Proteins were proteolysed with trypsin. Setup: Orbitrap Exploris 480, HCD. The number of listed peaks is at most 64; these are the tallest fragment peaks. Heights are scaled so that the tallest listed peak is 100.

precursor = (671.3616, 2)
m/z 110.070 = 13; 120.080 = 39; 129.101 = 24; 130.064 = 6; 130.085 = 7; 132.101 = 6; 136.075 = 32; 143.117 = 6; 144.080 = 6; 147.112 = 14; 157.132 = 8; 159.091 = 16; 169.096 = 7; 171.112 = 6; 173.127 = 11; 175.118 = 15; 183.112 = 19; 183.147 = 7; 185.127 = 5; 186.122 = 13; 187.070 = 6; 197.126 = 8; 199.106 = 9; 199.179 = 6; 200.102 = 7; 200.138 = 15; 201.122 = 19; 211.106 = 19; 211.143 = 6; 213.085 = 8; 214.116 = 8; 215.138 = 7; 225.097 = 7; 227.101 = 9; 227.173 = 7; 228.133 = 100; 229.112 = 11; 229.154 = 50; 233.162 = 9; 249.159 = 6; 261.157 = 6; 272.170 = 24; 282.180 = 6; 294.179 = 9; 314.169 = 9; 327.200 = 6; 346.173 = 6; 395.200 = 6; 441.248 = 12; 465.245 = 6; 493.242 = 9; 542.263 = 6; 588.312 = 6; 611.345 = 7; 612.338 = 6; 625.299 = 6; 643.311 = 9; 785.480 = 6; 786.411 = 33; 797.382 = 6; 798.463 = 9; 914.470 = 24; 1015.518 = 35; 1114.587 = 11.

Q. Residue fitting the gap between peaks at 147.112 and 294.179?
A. The residue mass of phenylalanine (F) is 147.068, which matches the gap of 147.067.

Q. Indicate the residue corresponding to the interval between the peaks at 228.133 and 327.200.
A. The separation is 99.067, consistent with valine (V) at residue mass 99.068.

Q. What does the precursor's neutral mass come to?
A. Multiplying (m/z − 1.00728) by 2 gives a neutral mass of 1340.709 Da.

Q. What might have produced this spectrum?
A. LNVTGAPTFFFK
Match probability: 99%

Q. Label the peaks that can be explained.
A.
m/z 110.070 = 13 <n/a>; 120.080 = 39 <immonium F>; 129.101 = 24 <y1-H2O>; 130.064 = 6 <n/a>; 130.085 = 7 <y1-NH3>; 132.101 = 6 <n/a>; 136.075 = 32 <n/a>; 143.117 = 6 <n/a>; 144.080 = 6 <n/a>; 147.112 = 14 <y1>; 157.132 = 8 <n/a>; 159.091 = 16 <n/a>; 169.096 = 7 <n/a>; 171.112 = 6 <n/a>; 173.127 = 11 <n/a>; 175.118 = 15 <n/a>; 183.112 = 19 <n/a>; 183.147 = 7 <n/a>; 185.127 = 5 <n/a>; 186.122 = 13 <n/a>; 187.070 = 6 <n/a>; 197.126 = 8 <n/a>; 199.106 = 9 <n/a>; 199.179 = 6 <n/a>; 200.102 = 7 <n/a>; 200.138 = 15 <a2>; 201.122 = 19 <n/a>; 211.106 = 19 <b2-NH3>; 211.143 = 6 <n/a>; 213.085 = 8 <n/a>; 214.116 = 8 <n/a>; 215.138 = 7 <n/a>; 225.097 = 7 <n/a>; 227.101 = 9 <n/a>; 227.173 = 7 <n/a>; 228.133 = 100 <b2>; 229.112 = 11 <n/a>; 229.154 = 50 <n/a>; 233.162 = 9 <n/a>; 249.159 = 6 <n/a>; 261.157 = 6 <n/a>; 272.170 = 24 <n/a>; 282.180 = 6 <n/a>; 294.179 = 9 <y2>; 314.169 = 9 <n/a>; 327.200 = 6 <b3>; 346.173 = 6 <internal-PTF>; 395.200 = 6 <n/a>; 441.248 = 12 <y3>; 465.245 = 6 <n/a>; 493.242 = 9 <internal-PTFF>; 542.263 = 6 <n/a>; 588.312 = 6 <y4>; 611.345 = 7 <n/a>; 612.338 = 6 <n/a>; 625.299 = 6 <n/a>; 643.311 = 9 <n/a>; 785.480 = 6 <n/a>; 786.411 = 33 <y6>; 797.382 = 6 <n/a>; 798.463 = 9 <n/a>; 914.470 = 24 <y8>; 1015.518 = 35 <y9>; 1114.587 = 11 <y10>.

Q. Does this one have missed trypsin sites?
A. The peptide contains none.

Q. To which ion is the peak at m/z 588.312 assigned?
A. At m/z 588.312 the ion is y4, which denotes the last 4 residues (FFFK), charge 1+.

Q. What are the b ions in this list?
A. b2 and b3.

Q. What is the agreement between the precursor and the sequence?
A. That is an error of -3.1 ppm, since the calculated m/z is 671.3637.